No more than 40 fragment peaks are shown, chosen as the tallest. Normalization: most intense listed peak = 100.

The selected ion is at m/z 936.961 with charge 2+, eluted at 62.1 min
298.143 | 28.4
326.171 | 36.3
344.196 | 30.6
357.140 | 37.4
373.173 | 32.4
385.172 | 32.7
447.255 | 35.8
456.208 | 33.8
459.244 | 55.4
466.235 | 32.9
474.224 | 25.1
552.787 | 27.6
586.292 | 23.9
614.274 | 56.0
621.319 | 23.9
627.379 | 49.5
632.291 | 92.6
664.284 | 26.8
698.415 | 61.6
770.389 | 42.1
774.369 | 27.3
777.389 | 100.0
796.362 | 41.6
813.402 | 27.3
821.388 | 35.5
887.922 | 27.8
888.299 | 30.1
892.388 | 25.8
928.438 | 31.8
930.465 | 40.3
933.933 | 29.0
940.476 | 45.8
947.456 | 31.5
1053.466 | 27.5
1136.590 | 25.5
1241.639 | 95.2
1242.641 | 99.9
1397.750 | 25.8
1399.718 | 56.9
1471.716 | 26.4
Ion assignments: {"627.379": "y5", "698.415": "y6", "1241.639": "y10", "621.319": "y10^2", "1399.718": "y12", "474.224": "b5", "632.291": "b7", "770.389": "y14-H2O^2", "298.143": "b3-H2O", "385.172": "b4-H2O", "456.208": "b5-H2O", "614.274": "b7-H2O", "928.438": "precursor-NH3^2", "1242.641": "y10 iso1"}
Candidate: DTVSAGTPEWMAPELIR [high, 90%]
Modified residues: none | Chemical formula: C82H129N21O27S | Calculated monoisotopic mass: 1871.9087 Da | Neutral mass: 1871.907 Da | Residues the ladder does not order: D1-A5, G6-T7, P8-M11, P13-R17

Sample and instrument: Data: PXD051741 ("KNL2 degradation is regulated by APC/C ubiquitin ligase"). Sample from Arabidopsis thaliana. Recorded for this sample: extract: IgG bead affinity purification, in-gel tryptic digest. Proteins were proteolysed with trypsin. The data come from maXis.